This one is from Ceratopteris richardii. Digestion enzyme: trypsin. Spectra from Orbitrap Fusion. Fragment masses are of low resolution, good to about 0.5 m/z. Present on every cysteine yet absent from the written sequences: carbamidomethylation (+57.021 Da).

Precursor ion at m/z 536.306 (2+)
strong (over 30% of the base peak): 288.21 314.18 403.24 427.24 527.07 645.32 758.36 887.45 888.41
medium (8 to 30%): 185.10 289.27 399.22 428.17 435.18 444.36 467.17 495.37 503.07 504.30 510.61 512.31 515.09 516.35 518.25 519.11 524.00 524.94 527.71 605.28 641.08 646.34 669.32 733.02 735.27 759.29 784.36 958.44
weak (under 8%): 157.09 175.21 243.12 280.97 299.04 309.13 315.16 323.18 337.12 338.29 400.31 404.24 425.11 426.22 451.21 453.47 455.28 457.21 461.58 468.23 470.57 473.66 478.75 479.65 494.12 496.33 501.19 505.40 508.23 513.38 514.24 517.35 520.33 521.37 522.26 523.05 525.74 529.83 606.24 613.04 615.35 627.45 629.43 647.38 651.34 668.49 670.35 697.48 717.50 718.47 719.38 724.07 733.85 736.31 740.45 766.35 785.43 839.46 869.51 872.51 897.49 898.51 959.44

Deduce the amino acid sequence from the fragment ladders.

With m/z 536.306 and charge 2+, the precursor has a neutral mass of 1070.597 Da.

In the y series, reading runs from the C-terminus and begins at water plus a proton (19.018):
y1 175.21: +156.19 = R
y2 288.21: +113.00 = L/I
y3 403.24: +115.03 = D
y5 645.32: +242.08 = a gap that may be E + L/I, or K/Q + N (this step gives no order)
y6 758.36: +113.04 = L/I
y7 887.45: +129.09 = E
y8 958.44: +70.99 = A
The whole peptide (MH+) lies 113.16 above the last y ion, matching L/I

Reading the b ions from the N-terminus, with a proton (1.007) as the start:
b2 185.10: +184.09 = a gap that may be A + L/I, or P + S (this step gives no order)
b3 314.18: +129.08 = E
b4 427.24: +113.06 = L/I
b6 669.32: +242.08 = a gap that may be E + L/I, or K/Q + N (this step gives no order)
b7 784.36: +115.04 = D
b8 897.49: +113.13 = L/I
From the final b ion to the whole peptide (MH+ minus water): 156.10 = R

From these steps alone: LAEL(242.08 Da)DLR. Leu and Ile weigh the same, so both are written L.

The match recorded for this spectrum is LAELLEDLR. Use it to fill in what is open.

Gap 242.08 -> LE (242.127)
Calculated mass 1070.597 Da; observed 1070.597 Da.

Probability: 0.99
Annotated peaks: 175.21 = y1, 288.21 = y2, 403.24 = y3, 645.32 = y5, 758.36 = y6, 887.45 = y7, 444.36 = y7++, 958.44 = y8, 185.10 = b2, 314.18 = b3, 427.24 = b4, 669.32 = b6, 784.36 = b7, 897.49 = b8, 514.24 = y4-H2O, 740.45 = y6-H2O, 651.34 = b6-H2O, 766.35 = b7-H2O, 399.22 = a4, 512.31 = a5, 527.07 = p-H2O++, 404.24 = y3 isotope, 428.17 = b4 isotope, 646.34 = y5 isotope, 670.35 = b6 isotope, 759.29 = y6 isotope, 785.43 = b7 isotope, 888.41 = y7 isotope, 898.51 = b8 isotope, 959.44 = y8 isotope